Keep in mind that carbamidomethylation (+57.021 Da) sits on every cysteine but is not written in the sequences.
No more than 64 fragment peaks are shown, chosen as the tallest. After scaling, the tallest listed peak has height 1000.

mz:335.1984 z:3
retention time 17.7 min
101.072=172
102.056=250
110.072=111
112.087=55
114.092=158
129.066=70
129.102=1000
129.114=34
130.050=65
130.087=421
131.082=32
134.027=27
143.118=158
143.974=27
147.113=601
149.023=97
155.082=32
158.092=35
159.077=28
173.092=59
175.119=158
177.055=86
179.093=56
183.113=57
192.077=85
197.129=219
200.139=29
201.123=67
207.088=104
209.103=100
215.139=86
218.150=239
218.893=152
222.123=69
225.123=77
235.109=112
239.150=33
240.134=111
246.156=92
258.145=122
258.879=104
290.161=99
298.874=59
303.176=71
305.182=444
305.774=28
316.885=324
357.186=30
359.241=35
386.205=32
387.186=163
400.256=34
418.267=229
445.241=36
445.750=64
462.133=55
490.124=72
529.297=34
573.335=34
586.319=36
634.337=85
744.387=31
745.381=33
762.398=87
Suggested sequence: IKQSELSAK, probability 0.99
Modifications: none; Elemental formula: C43H78N12O15; Error: +2.4 ppm; Backbone bonds with an ion: 7 of 8; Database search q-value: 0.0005; Taxon: Homo sapiens; Precursor neutral mass: 1002.573 Da
Interpreted peaks:
101.072=172 = imm Q
102.056=250 = imm E
110.072=111 = unassigned
112.087=55 = unassigned
114.092=158 = unassigned
129.066=70 = unassigned
129.102=1000 = y1-H2O
129.114=34 = unassigned
130.050=65 = unassigned
130.087=421 = y1-NH3
131.082=32 = unassigned
134.027=27 = unassigned
143.118=158 = unassigned
143.974=27 = unassigned
147.113=601 = y1
149.023=97 = unassigned
155.082=32 = unassigned
158.092=35 = unassigned
159.077=28 = unassigned
173.092=59 = unassigned
175.119=158 = unassigned
177.055=86 = unassigned
179.093=56 = unassigned
183.113=57 = unassigned
192.077=85 = unassigned
197.129=219 = unassigned
200.139=29 = y2-H2O
201.123=67 = y2-NH3
207.088=104 = unassigned
209.103=100 = unassigned
215.139=86 = unassigned
218.150=239 = y2
218.893=152 = unassigned
222.123=69 = unassigned
225.123=77 = unassigned
235.109=112 = unassigned
239.150=33 = unassigned
240.134=111 = unassigned
246.156=92 = unassigned
258.145=122 = unassigned
258.879=104 = unassigned
290.161=99 = unassigned
298.874=59 = unassigned
303.176=71 = unassigned
305.182=444 = y3
305.774=28 = unassigned
316.885=324 = unassigned
357.186=30 = unassigned
359.241=35 = unassigned
386.205=32 = unassigned
387.186=163 = unassigned
400.256=34 = y4-H2O
418.267=229 = y4
445.241=36 = unassigned
445.750=64 = y8++
462.133=55 = unassigned
490.124=72 = unassigned
529.297=34 = y5-H2O
573.335=34 = unassigned
586.319=36 = b5
634.337=85 = y6
744.387=31 = y7-H2O
745.381=33 = unassigned
762.398=87 = y7

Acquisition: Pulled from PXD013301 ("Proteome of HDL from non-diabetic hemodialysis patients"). The material is from Homo sapiens. Conditions of this sample: material: HDL from plasma; clinical group: healthy control (potential kidney donor). Digestion: trypsin. The peptides were measured on Q Exactive.